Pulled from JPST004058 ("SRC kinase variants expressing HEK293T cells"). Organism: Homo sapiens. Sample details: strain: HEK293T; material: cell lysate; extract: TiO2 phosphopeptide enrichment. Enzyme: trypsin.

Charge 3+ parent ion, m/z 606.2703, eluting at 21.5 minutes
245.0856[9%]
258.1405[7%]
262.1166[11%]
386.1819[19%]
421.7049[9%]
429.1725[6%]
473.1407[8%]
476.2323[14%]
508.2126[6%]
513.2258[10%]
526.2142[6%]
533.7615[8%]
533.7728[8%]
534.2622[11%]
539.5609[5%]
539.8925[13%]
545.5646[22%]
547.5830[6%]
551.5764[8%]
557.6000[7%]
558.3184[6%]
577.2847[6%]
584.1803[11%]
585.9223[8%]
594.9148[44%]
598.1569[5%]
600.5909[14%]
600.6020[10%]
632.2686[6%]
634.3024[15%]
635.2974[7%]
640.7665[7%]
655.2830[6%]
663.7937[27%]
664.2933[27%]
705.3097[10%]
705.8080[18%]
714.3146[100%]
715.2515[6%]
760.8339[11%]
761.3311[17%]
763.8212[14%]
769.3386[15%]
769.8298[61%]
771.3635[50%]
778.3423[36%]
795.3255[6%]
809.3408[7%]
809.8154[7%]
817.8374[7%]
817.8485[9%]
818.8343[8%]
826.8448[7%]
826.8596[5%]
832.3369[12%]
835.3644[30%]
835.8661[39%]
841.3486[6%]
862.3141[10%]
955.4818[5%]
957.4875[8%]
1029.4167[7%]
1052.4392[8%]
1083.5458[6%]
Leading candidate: FNQTY[Phospho]QLAHGTAEEK - very strong, 99%
Elemental formula: C76H114N21O29P
Mass error: +3.4 ppm
Explained intensity: 62%
Organism: Homo sapiens
Precursor neutral mass: 1815.789 Da
Order not fixed by the main ion series: A12-K15
Peaks accounted for:
* 714.3146 = y(12)++
* 769.8298 = y(13)-NH3++
* 771.3635 = y(7)+
* 835.8661 = y(14)++ 13C
* 778.3423 = y(13)++
* 835.3644 = y(14)++
* 664.2933 = y(11)++ 13C
* 663.7937 = y(11)++
* 386.1819 = y(7)++
* 705.8080 = y(12)-NH3++
* 769.3386 = y(13)-H2O++
* 634.3024 = y(6)+
* 476.2323 = y(4)+
* 600.5909 = prec-NH3+++
* 262.1166 = b(2)+
* 862.3141 = b(6)+
* 705.3097 = y(12)-H2O++
* 421.7049 = y(8)++
* 473.1407 = int. QTY[Phospho]
* 533.7615 = y(10)-NH3++
* 826.8448 = b(14)-H2O++
* 1029.4167 = b(8)-NH3+
* 258.1405 = y(2)-H2O+
* 655.2830 = y(11)-NH3++
* 577.2847 = y(5)+
* 1083.5458 = y(10)+
* 955.4818 = y(9)+